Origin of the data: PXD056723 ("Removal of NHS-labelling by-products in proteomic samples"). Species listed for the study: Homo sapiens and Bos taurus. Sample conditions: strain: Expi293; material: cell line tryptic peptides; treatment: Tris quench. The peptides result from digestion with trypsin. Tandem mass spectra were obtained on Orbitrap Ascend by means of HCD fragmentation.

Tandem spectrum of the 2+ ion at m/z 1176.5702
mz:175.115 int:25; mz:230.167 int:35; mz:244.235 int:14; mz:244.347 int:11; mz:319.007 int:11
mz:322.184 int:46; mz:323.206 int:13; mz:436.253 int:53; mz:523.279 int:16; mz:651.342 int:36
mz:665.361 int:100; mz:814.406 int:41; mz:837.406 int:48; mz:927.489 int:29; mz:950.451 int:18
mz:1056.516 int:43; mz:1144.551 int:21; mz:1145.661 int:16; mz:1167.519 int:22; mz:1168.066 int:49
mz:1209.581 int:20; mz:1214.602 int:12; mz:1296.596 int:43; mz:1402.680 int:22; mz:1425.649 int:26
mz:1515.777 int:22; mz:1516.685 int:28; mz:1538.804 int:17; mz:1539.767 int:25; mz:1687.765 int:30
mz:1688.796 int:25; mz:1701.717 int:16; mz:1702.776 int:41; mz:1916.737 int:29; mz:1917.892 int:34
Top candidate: [+304.2071]-MSQYLESMQIGDTIEFR
Confidence: high
Elemental formula: C96[13C]7H163N23[15N]2O33S2 | Calculated monoisotopic mass: 2351.1462 Da | Error: -8.7 ppm | Explained intensity: 64% | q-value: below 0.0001 | Measured neutral mass: 2351.126 Da | Stretches of unproven order: M8-Q9, G11-D12, T13-E15
Ions assigned: 175.115 is y1, 322.184 is y2, 665.361 is y5, 837.406 is y7, 1209.581 is y10, 1296.596 is y11, 1425.649 is y12, 436.253 is b1, 523.279 is b2, 651.342 is b3, 814.406 is b4, 927.489 is b5, 1056.516 is b6, 1402.680 is b9, 1515.777 is b10, 1687.765 is b12, 950.451 is y16-NH3++, 1168.066 is parent-NH3++